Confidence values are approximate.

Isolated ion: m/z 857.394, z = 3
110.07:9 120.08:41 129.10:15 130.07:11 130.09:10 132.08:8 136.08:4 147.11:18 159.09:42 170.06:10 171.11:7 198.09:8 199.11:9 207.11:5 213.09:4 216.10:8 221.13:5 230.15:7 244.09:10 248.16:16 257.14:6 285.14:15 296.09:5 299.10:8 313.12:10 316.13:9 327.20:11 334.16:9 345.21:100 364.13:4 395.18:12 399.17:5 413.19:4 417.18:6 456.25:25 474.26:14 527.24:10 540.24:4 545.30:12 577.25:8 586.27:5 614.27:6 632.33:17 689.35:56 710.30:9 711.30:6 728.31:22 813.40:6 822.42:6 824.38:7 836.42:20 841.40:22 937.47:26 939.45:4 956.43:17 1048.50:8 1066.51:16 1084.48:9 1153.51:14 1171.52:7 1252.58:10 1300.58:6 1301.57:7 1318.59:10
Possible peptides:
  HFQNSNIDQSFWETFGSAEPTK, near certain, 99%
PTMs: none
Elemental formula: C115H160N30O38
Monoisotopic mass: 2569.1510 Da
Cleavages seen: 20 of 21
Source protein: ADP-ribosylation factor GTPase-activating protein 1 (ARFGAP1, Q8N6T3)
Position in protein: 318-339
Measured neutral mass: 2569.160 Da
Residues the ladder does not order: H1-F2
Assignments:
110.07 9 imm H
120.08 41 imm F
129.10 15 y1-H2O
130.07 11 ?
130.09 10 y1-NH3
132.08 8 ?
136.08 4 ?
147.11 18 y1
159.09 42 imm W
170.06 10 ?
171.11 7 internal PT-CO
198.09 8 internal QS-H2O
199.11 9 internal PT
207.11 5 ?
213.09 4 ?
216.10 8 internal QS
221.13 5 ?
230.15 7 y2-H2O
244.09 10 internal DQ
248.16 16 y2
257.14 6 a2
285.14 15 b2
296.09 5 ?
299.10 8 ?
313.12 10 ?
316.13 9 internal WE
327.20 11 y3-H2O
334.16 9 internal FW
345.21 100 y3
364.13 4 ?
395.18 12 b3-H2O
399.17 5 internal WET-H2O
413.19 4 b3
417.18 6 internal WET
456.25 25 y4-H2O
474.26 14 y4
527.24 10 b4
540.24 4 ?
545.30 12 y5
577.25 8 b10-H2O++
586.27 5 b10++
614.27 6 b5
632.33 17 y6
689.35 56 y7
710.30 9 b6-H2O
711.30 6 ?
728.31 22 b6
813.40 6 a7
822.42 6 ?
824.38 7 b7-NH3
836.42 20 y8
841.40 22 b7
937.47 26 y9
939.45 4 ?
956.43 17 b8
1048.50 8 y10-H2O
1066.51 16 y10
1084.48 9 b9
1153.51 14 b10-H2O
1171.52 7 b10
1252.58 10 y11
1300.58 6 b11-H2O
1301.57 7 b11-NH3
1318.59 10 b11

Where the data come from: Biological source: Homo sapiens. Note that fragmentation was by HCD.